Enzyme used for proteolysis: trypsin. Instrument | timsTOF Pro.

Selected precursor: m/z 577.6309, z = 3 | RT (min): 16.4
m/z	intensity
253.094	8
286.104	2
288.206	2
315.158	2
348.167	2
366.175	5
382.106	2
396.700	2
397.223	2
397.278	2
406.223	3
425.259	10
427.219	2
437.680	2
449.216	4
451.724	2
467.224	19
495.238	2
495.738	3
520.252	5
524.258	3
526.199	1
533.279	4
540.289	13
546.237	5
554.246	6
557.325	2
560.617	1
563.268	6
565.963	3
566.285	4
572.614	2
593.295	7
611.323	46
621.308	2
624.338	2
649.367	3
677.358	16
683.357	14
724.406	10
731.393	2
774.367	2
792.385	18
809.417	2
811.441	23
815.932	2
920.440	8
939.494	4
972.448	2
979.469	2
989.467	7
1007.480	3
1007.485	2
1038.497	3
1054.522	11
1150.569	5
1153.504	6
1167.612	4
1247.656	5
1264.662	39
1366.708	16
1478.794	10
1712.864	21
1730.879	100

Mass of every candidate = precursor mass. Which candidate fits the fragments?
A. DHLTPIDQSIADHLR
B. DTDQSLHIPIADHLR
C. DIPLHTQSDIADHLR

A, i.e. DHLTPIDQSIADHLR. Tally of matched b and y ions: 21 for A, 6 for B and 8 for C.

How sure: confident
Peak identities: precursor = 1730.879, y5 = 611.323, y11 = 1264.662, y7 = 811.441, b4 = 467.224, b7 = 792.385, b6 = 677.358, y12(2+) = 683.357, y4 = 540.289, y9 = 1054.522, y13 = 1478.794, y3 = 425.259, y6 = 724.406, b2 = 253.094, b8 = 920.440, b9-H2O = 989.467, y10-NH3 = 1150.569, b3 = 366.175, y10 = 1167.612, b4-H2O = 449.216, y8 = 939.494, a6 = 649.367, b9 = 1007.480, b9-H2O(2+) iso1 = 495.738, y7(2+) = 406.223, b7-H2O = 774.367, b9-H2O(2+) = 495.238, b7(2+) = 396.700, b3-H2O = 348.167, y7-H2O(2+) = 397.223, b8-H2O(2+) = 451.724, y2 = 288.206, int TPID = 427.219, y13-NH3(2+) = 731.393